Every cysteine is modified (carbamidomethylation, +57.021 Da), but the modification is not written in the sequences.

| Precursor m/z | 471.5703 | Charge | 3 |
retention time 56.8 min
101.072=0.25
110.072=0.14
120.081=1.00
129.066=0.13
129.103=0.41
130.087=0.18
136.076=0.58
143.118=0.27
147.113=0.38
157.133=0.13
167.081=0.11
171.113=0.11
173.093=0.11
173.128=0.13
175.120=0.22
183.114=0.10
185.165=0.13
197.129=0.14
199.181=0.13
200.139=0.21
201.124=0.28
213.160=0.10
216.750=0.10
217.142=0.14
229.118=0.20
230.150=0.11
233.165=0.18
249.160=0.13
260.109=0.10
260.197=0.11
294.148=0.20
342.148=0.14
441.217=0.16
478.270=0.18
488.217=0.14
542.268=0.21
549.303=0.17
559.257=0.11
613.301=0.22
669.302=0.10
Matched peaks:
147.113 y1
294.148 y2
441.217 y3
542.268 y4
613.301 y5
260.109 b2
488.217 b4
559.257 b5
129.103 y1-H2O
130.087 y1-NH3
230.150 y2-CH4SO
478.270 y4-CH4SO
549.303 y5-CH4SO
342.148 b3-NH3
669.302 b6-H2O
101.072 a1
173.093 int. AT
201.124 int. VE-CO
229.118 int. VE
120.081 immonium F
What it could be:
#1 QMVEAQLATFM[Oxidation]K (confidence 99%)
PTMs: oxidation on M11
Calculated mass: 1411.6840 Da
Precursor mass error: +3.6 ppm
Matched intensity: 59%
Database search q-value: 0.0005
Neutral mass: 1411.689 Da
Order taken from the database: Q1-M2, V3-E4, Q6-L7

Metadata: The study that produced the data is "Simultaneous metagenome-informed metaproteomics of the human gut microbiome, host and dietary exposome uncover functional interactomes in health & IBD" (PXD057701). The study covers Homo sapiens and Mus musculus. The peptides come from proteins digested with trypsin. The spectra were recorded with HCD fragmentation.